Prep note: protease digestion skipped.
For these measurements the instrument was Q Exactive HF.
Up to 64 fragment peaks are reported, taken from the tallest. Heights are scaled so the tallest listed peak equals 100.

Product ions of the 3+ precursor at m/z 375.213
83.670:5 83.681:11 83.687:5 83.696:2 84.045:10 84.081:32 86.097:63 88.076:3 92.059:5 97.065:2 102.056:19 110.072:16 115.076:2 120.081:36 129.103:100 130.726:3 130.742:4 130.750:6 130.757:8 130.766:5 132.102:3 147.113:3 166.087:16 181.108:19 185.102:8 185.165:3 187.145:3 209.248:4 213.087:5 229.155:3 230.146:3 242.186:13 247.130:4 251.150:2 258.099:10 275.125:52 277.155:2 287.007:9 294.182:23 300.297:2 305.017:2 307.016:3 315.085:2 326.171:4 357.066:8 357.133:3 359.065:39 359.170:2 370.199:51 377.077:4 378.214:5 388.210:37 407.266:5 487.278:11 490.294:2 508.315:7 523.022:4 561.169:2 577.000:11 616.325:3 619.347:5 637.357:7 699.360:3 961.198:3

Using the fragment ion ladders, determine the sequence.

The precursor has m/z 375.213 and charge 3+, which gives a neutral mass of 1122.617 Da.

y ions in order from the C-terminus, measured from water plus a proton (19.018):
y1 166.087: +147.069 = F
y2 294.182: +128.095 = K
y3 407.266: +113.084 = L/I
y4 508.315: +101.049 = T
y5 637.357: +129.042 = E
Delta (MH+ - last y): 486.27 = an unresolved gap

b series, reading in from the N-terminus, initial value a proton (1.007):
b2 275.125: +274.118 = a mass that would fit H + H
b3 388.210: +113.085 = L/I
b4 487.278: +99.068 = V
b5 616.325: +129.047 = E

Together the steps give <274.118>LVETLKF, with each open stretch written as its mass. Mass does not tell L from I, so L stands for either.

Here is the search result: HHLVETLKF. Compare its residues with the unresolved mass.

The gap of 274.118 is HH, calculated 274.118.
Its calculated mass is 1122.619 Da, and the precursor gives 1122.617.

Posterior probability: 99%
Peak labels: y1 (166.087), y2 (294.182), y3 (407.266), y4 (508.315), y5 (637.357), b2 (275.125), b3 (388.210), b4 (487.278), b5 (616.325), y2-NH3 (277.155), y5-H2O (619.347), b3-H2O (370.199), b6-H2O (699.360), a2 (247.130), LK internal (242.186), HL internal (251.150), immonium E-H2O (84.045), immonium K-NH3 (84.081), immonium L/I (86.097), immonium E (102.056), immonium H (110.072), immonium F (120.081)